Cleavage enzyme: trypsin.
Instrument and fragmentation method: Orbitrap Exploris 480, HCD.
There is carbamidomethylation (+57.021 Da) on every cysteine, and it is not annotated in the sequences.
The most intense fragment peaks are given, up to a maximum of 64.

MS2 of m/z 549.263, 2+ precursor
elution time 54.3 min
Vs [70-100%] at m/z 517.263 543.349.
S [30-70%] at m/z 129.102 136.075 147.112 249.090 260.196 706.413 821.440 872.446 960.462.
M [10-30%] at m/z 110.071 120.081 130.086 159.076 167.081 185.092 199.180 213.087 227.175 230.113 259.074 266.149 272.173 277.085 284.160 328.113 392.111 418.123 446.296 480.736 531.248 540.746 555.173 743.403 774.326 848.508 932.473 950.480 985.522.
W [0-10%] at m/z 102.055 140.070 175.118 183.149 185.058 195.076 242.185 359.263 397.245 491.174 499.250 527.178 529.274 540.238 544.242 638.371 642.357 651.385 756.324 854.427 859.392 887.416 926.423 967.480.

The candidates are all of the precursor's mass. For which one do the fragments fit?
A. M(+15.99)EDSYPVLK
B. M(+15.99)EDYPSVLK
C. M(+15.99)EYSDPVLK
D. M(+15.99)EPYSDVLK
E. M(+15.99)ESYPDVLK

It's B: M(+15.99)EDYPSVLK.

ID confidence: 0.99
Fragment matches: Imm-E = 102.055, y_1-H2O = 129.102, y_1-NH3 = 130.086, Imm-Y = 136.075, y_1 = 147.112, internal-PS-H2O = 167.081, internal-PS = 185.092, b_2-CH4SO = 213.087, y_2-H2O = 242.185, a_2 = 249.090, b_2-H2O = 259.074, y_2 = 260.196, internal-PSV-H2O = 266.149, b_2 = 277.085, internal-PSV = 284.160, b_3-CH4SO = 328.113, y_3 = 359.263, b_3 = 392.111, internal-PSVL = 397.245, y_4 = 446.296, b_4-CH4SO = 491.174, precursor-CH4SO^2+ = 517.263, a_4 = 527.178, precursor-NH3^2+ = 540.746, y_5 = 543.349, b_4 = 555.173, y_6 = 706.413, b_7-CH4SO = 774.326, y_7 = 821.440, b_8-CH4SO = 887.416, y_8-H2O = 932.473, y_8 = 950.480
Apparently also in the isolation window: ILETIQEPR, charge 2, m/z 549.81; its peaks: y_1 = 175.118, b_2 = 227.175, y_2 = 272.173, y_4 = 529.274, y_5 = 642.357, y_6 = 743.403, y_7 = 872.446, y_8 = 985.522